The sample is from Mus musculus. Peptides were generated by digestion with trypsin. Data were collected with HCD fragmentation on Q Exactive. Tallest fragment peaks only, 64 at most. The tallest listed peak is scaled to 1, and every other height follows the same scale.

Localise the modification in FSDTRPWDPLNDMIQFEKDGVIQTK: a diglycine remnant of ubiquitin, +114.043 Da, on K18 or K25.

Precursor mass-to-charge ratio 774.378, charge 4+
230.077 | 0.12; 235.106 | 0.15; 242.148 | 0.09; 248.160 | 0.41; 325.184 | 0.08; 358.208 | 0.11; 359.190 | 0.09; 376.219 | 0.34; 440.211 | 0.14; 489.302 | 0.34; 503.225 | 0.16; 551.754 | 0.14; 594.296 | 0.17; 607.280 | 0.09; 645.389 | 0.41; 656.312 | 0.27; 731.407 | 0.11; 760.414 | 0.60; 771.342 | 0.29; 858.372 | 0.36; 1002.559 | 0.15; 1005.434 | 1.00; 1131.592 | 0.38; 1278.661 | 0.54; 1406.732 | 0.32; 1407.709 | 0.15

Site = K18; peptide = FSDTRPWDPLNDMIQFEK[GG]DGVIQTK. Supporting ion data: y2 at 248.160, y4 at 489.302 and y6 at 645.389. Fit: K18, not K25.

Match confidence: 99%
Peak annotations: 230.077 (int ND); 235.106 (b2); 242.148 (int IQ); 248.160 (y2); 325.184 (int PLN); 358.208 (y3-H2O); 359.190 (y3-NH3); 376.219 (y3); 440.211 (int DPLN); 489.302 (y4); 503.225 (b8^2); 551.754 (b9^2); 607.280 (b5); 645.389 (y6); 656.312 (b11-H2O^2); 760.414 (y7); 1002.559 (y8); 1005.434 (b8); 1131.592 (y9); 1278.661 (y10); 1406.732 (y11)